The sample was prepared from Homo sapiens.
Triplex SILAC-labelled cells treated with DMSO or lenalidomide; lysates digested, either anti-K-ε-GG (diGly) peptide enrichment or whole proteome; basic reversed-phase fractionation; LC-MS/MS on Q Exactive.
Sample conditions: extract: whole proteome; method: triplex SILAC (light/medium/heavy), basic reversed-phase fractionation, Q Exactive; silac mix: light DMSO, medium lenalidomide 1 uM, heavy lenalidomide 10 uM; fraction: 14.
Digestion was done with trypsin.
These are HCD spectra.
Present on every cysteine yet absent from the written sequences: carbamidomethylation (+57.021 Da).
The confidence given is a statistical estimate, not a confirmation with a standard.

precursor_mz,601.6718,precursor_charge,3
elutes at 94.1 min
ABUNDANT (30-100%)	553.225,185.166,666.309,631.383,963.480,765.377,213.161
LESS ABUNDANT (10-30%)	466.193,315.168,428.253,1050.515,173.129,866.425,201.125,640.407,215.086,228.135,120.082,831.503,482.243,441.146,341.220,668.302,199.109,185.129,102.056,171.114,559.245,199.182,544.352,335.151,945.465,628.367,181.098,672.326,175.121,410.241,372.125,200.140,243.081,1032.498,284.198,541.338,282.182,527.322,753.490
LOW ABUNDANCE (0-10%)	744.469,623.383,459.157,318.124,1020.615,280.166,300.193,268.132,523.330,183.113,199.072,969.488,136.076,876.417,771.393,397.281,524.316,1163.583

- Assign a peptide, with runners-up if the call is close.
  LVSLNLLSPTVLSMCR, confident

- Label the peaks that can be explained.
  {"175.121": "y1", "335.151": "y2", "466.193": "y3", "553.225": "y4", "666.309": "y5", "765.377": "y6", "866.425": "y7", "963.480": "y8", "482.243": "y8^2+", "1050.515": "y9", "213.161": "b2", "300.193": "b3", "527.322": "b5", "640.407": "b6", "753.490": "b7", "318.124": "y2-NH3", "945.465": "y8-H2O", "1032.498": "y9-H2O", "282.182": "b3-H2O", "623.383": "b6-NH3", "1020.615": "b10-H2O", "185.166": "a2", "171.114": "internal PT-CO", "173.129": "internal SL-CO", "181.098": "internal PT-H2O", "183.113": "internal SL-H2O", "199.109": "internal PT", "200.140": "internal LN-CO", "201.125": "internal SL", "228.135": "internal LN", "315.168": "internal SLN", "341.220": "internal LNL", "428.253": "internal SLNL"}

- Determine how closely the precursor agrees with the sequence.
  Theory gives m/z 601.6671; the error is then +7.8 ppm.

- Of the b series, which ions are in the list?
  b2, b3, b5, b6 and b7.

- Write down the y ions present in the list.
  y1, y2, y3, y4, y5, y6, y7, y8 and y9.

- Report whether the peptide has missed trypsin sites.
  Count: 0.